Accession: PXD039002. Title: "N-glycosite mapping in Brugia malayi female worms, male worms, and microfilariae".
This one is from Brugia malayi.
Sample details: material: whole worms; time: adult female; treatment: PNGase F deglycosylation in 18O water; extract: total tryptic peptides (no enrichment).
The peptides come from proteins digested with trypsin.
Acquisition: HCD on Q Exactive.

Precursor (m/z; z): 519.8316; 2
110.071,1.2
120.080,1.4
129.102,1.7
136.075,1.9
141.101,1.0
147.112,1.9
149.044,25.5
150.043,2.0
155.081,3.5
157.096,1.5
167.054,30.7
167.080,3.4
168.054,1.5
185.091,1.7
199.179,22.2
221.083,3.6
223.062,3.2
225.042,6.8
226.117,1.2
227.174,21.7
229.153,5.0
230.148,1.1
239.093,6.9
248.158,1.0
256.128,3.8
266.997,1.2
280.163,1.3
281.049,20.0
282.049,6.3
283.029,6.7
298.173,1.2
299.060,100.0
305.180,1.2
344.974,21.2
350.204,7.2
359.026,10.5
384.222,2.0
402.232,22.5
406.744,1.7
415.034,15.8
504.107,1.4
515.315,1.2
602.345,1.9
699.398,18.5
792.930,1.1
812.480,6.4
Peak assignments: y1 at 147.112 | y2 at 248.158 | y3 at 305.180 | y4 at 402.232 | y5 at 515.315 | y6 at 602.345 | y7 at 699.398 | y7²⁺ at 350.204 | y8 at 812.480 | y8²⁺ at 406.744 | b2 at 227.174 | y1-H2O at 129.102 | y2-H2O at 230.148 | y4-H2O at 384.222 | a2 at 199.179 | int(PGT) at 256.128 | int(LPS-H2O) at 280.163 | int(LPS) at 298.173
Ranked matches: {"LLLPSLPGTK": 0.99}
Chemical formula: C49H87N11O13; Intensity explained: 29%; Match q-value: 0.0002; From protein: Fibronectin type III domain containing protein (Bm4801, A0A4E9F3V9); Taxon: Brugia malayi; Measured neutral mass: 1037.649 Da